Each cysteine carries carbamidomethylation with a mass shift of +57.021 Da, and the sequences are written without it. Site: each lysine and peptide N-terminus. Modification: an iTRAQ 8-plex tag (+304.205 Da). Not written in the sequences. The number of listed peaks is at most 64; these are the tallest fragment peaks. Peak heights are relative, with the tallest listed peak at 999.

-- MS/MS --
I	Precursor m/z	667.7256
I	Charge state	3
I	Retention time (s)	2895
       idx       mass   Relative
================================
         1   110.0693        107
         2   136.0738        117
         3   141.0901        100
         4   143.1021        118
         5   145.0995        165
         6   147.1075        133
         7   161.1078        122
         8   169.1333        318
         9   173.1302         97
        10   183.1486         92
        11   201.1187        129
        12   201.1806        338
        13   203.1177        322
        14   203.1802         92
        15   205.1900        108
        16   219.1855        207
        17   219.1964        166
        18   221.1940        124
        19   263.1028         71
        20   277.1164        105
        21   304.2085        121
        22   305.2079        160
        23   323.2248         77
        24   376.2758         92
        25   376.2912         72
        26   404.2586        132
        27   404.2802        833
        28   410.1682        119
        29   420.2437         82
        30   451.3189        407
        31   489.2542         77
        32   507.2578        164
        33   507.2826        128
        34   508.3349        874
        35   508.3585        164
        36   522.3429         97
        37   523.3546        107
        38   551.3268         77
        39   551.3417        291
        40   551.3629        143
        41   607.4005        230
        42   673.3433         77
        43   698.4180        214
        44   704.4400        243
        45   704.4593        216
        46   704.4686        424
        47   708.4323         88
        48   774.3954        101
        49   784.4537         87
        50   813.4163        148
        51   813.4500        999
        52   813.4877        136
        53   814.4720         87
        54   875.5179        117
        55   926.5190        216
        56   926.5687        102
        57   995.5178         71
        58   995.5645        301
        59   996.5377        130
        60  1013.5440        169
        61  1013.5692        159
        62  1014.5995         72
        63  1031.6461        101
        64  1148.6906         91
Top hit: VFFDISIGNPVGK (confidence 99%)
Modifications: only the fixed ones; Chemical formula: C80[13C]14H149N21[15N]2O24; Calculated monoisotopic mass: 2000.1556 Da; Error: -0.3 ppm; Cleavages seen: 11 of 12; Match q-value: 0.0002; Precursor neutral mass: 2000.155 Da
Identified fragments: 451.3189 = y1 | 508.3349 = y2 | 607.4005 = y3 | 304.2085 = y3++ | 704.4593 = y4 | 875.5179 = y6 | 404.2802 = b1 | 551.3417 = b2 | 698.4180 = b3 | 813.4500 = b4 | 926.5190 = b5 | 1013.5692 = b6 | 995.5645 = b6-H2O | 376.2912 = a1 | 523.3546 = a2 | 263.1028 = int FD | 410.1682 = int FFD

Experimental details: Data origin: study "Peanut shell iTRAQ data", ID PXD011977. The biological material was derived from Arachis hypogaea. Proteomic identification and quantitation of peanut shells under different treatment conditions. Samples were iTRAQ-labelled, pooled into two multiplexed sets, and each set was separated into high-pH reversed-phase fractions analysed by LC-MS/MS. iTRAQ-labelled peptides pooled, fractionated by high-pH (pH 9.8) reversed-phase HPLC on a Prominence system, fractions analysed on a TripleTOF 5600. The sample: run type: fraction series; material: shell; extract: high-pH reversed-phase peptide fraction; itraq channels: mixed treatment conditions. The digesting enzyme was trypsin. Note that the instrument was TripleTOF 5600.